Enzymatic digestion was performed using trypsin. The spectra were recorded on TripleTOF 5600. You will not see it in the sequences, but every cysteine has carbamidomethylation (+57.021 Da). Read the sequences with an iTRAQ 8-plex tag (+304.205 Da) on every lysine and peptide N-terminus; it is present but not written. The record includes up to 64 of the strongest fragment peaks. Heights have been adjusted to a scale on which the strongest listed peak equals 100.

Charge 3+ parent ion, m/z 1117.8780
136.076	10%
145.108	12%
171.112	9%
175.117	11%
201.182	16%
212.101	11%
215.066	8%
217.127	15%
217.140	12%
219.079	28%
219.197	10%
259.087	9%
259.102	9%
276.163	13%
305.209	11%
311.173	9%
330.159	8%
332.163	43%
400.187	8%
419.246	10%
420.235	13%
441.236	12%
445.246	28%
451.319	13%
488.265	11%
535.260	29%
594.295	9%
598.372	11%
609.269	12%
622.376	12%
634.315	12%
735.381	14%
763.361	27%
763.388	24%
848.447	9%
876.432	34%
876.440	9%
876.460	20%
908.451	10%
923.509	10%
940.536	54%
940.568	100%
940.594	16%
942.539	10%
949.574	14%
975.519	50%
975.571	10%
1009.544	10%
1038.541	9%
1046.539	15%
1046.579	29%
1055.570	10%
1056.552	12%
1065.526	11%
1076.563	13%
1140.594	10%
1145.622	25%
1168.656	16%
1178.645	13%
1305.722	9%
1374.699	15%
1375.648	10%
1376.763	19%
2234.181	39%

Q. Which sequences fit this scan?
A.
#1 DDVELVAVNDPFITTDYMTYM(+15.99)FK (90%)
#2 DDVELVAVNDPFITTDYM(+15.99)TYMFK (10%)

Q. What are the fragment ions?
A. 975.519 b6 | 535.260 b2 | 1046.579 b7 | 1145.622 b8 | 763.388 b4 | 876.460 b5 | 1374.699 b10 | 735.381 a4 | 451.319 y1 | 420.235 b1 | 136.076 immonium Y | 1009.544 y5 | 1140.594 y6

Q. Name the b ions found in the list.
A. b1, b2, b4, b5, b6, b7, b8 and b10.

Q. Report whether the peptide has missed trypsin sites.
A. Zero missed sites.

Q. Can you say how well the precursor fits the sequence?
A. The theoretical m/z is 1117.8923, which gives an error of -12.8 ppm.

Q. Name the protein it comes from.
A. Glyceraldehyde-3-phosphate dehydrogenase (Ahy_B08g088981, A0A444XWG6), residues 26 to 48 (shared; other genes: 1).